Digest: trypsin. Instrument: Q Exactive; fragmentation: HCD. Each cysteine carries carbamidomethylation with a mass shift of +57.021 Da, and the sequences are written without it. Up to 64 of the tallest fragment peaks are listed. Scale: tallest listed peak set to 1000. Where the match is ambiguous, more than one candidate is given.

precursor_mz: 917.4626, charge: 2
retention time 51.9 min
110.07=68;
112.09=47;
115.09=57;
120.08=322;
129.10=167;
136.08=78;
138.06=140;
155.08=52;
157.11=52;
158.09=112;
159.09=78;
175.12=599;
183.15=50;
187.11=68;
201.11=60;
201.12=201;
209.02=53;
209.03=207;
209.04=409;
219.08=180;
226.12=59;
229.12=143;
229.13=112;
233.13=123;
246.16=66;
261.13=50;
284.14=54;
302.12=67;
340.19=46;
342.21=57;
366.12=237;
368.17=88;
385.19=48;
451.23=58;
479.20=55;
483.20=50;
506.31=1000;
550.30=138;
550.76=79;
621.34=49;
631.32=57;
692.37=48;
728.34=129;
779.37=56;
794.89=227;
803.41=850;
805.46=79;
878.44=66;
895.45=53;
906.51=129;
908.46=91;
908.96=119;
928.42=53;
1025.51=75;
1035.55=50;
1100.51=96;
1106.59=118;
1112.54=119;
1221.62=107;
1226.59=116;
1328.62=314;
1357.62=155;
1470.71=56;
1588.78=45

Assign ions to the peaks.
175.12	y1 +R
246.16	y2 +A
506.31	y4 +FL
621.34	y5 +D
692.37	y6 +A
805.46	y7 +L
906.51	y8 +T
1035.55	y9 +E
1106.59	y10 +A
1221.62	y11 +D
803.41	y14^2 +PMR
229.12	b2 +VE
728.34	b6
928.42	b8 +AE
1328.62	b12
1588.78	b14 +FL
794.89	b14^2
157.11	y1-18
158.09	y1-17
229.13	y2-17
342.21	y3-17
201.12	a2
908.46	prec-18^2
908.96	prec-17^2
112.09	imm R-17
120.08	imm F

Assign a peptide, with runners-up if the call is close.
{"VEPMRDAETLADFLAR": "99%"}